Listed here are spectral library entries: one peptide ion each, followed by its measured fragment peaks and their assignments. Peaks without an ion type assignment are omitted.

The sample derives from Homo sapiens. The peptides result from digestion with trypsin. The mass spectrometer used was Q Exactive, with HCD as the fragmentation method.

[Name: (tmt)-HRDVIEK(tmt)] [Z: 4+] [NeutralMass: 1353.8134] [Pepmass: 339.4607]
Peak m/z	Height	Annotation
213.457	6	b3(3+)
230.170	21	tag ion
262.169	5	b2(2+)
311.169	4	b3-NH3(2+)
319.682	100	b3(2+)
367.229	2	b1
369.216	13	b4(2+)
376.276	33	y1
425.758	4	b5(2+)
487.308	12	y2-H2O
505.319	13	y2
//
Probability: 99%